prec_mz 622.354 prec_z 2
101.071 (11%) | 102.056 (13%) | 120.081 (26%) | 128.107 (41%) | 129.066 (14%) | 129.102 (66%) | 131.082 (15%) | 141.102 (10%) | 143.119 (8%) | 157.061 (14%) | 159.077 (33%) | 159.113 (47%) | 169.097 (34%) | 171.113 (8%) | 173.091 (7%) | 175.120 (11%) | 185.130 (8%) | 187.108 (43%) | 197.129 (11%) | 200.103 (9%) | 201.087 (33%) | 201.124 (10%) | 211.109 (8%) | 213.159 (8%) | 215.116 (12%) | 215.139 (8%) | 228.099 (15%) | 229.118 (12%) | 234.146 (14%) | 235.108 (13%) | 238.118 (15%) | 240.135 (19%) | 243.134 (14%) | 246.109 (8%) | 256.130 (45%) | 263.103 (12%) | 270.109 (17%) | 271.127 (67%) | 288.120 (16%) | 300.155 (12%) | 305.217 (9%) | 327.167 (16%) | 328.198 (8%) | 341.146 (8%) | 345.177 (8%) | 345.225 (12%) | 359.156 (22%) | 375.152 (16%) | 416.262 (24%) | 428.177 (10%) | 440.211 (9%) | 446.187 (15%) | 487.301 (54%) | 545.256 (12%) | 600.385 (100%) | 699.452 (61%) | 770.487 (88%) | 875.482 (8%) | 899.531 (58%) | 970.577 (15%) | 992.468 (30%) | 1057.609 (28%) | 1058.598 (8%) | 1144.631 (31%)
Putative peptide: VSSAEAVLAALRG
Estimated probability: 0.99
Mods: none; Molecular formula: C53H94N16O18; Theoretical neutral mass: 1242.6932 Da; Explained intensity: 65%; Cleavages seen: 10 of 12; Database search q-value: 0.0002; Protein: Glutathione-dependent peroxiredoxin (H16_A3267, Q0K6N0); Location: 156-168; Measured neutral mass: 1242.693 Da
What each peak is: 102.056: immonium E, 131.082: int(SA-CO), 143.119: int(AV-CO), 159.077: int(SA), 159.113: a2, 169.097: b2-H2O, 171.113: int(AV), 173.091: int(AE-CO), 185.130: int(LA), 187.108: b2, 201.087: int(AE), 213.159: int(VL), 215.116: y2-NH3, 228.099: int(SSA-H2O), 246.109: int(SSA), 256.130: b3-H2O, 270.109: int(SAE-H2O), 288.120: int(SAE), 300.155: int(EAV), 327.167: b4-H2O, 328.198: y3-NH3, 345.177: b4, 345.225: y3, 359.156: int(SAEA), 375.152: int(SSAE), 416.262: y4, 487.301: y5, 545.256: b6, 600.385: y6, 699.452: y7, 770.487: y8, 899.531: y9, 970.577: y10, 1057.609: y11, 1144.631: y12

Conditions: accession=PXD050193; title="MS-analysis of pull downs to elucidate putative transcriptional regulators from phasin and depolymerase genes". The biological material was derived from Cupriavidus necator H16. Recorded for this sample: strain: Re2058/pCB113 (derived from H16); material: promoter pull-down eluate from crude protein extract; medium: mineral salts medium with canola oil and urea; treatment: promoter DNA pull-down. Proteins were cut into peptides with trypsin. MS instrument: Q Exactive HF. Peaks come from MaxQuant's processed lists, in which most multiply charged fragments are given as 1+.